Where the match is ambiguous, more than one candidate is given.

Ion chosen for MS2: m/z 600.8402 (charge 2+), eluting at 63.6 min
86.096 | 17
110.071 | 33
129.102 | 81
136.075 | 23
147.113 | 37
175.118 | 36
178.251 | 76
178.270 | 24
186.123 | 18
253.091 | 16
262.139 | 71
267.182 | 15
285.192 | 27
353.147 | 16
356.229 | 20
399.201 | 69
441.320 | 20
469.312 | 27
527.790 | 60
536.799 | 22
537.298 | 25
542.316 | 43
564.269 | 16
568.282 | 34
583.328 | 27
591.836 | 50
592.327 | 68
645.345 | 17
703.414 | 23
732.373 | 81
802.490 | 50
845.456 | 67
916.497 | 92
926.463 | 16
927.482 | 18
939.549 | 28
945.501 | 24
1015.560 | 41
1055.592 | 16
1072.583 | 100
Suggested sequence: KGVAISFVHDK
Estimated confidence: 99%
Theoretical neutral mass: 1199.6663 Da | Explained intensity: 75% | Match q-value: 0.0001 | Residues whose order the peaks leave open: none
Explained peaks:
86.10: immonium L/I
110.07: immonium H
129.10: y1-H2O
147.11: y1
186.12: b2
262.14: y2
267.18: b3-H2O
285.19: b3
356.23: b4
399.20: y3
441.32: a5
469.31: b5
527.79: b10(2+)
536.80: y10(2+)
537.30: y10(2+) M+1
591.84: precursor-H2O(2+)
592.33: precursor-NH3(2+)
645.35: y5
703.41: b7
732.37: y6
802.49: b8
845.46: y7
916.50: y8
939.55: b9
1015.56: y9
1072.58: y10

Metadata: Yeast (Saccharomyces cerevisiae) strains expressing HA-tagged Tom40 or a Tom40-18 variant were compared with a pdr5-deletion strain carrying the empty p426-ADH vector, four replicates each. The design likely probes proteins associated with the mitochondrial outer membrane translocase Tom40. Recorded for this sample: organism: Saccharomyces cerevisiae. Proteins were cut into peptides with trypsin. The method of fragmentation was HCD.